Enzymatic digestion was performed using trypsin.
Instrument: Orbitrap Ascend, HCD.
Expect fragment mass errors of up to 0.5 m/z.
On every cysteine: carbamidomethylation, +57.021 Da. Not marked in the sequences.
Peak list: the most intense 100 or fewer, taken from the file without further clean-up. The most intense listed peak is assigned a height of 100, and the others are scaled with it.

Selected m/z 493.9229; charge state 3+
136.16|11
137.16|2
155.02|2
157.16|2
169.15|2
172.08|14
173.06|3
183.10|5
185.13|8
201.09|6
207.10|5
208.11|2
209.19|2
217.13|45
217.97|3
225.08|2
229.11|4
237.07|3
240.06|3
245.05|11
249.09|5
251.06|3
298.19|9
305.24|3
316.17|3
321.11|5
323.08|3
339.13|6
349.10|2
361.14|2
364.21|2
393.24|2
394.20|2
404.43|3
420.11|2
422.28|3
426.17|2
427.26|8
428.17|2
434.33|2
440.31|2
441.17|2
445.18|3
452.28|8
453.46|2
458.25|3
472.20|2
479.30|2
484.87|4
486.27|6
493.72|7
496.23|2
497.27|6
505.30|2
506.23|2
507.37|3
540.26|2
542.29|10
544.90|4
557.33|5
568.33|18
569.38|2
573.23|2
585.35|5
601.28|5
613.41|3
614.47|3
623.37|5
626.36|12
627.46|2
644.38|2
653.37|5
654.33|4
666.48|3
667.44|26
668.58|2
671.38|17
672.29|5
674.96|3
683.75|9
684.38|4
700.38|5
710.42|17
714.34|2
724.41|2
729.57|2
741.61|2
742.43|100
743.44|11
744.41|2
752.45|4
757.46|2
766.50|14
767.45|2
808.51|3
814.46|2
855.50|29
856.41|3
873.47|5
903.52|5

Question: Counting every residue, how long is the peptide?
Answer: Residue count: 14.

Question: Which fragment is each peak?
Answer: imm Y at 136.16; y1+ at 185.13; a2+ at 201.09; b2+ at 229.11; y3+ at 339.13; y4-H2O+ at 422.28; y4+ at 440.31; y9++ at 452.28; y5+ at 497.27; y11++ at 544.90; y6+ at 568.33; y6+ iso1 at 569.38; y12++ at 626.36; y7+ at 667.44; y7+ iso1 at 668.58; y13++ at 683.75; y8+ at 766.50; y8+ iso1 at 767.45; y9+ at 903.52

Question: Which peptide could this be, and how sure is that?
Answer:
  LDYGQHVVAGTPGR[Label:13C(6)15N(4)] (prob. 0.99)

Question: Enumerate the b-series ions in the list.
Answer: b2.

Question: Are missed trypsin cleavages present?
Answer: Count: 0.

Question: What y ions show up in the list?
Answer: y1, y3, y4, y5, y6, y7, y8, y9, y11, y12 and y13.

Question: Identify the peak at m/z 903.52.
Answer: Peak at m/z 903.52, assigned y9+: the last 9 residues (HVVAGTPGR), charge 1+.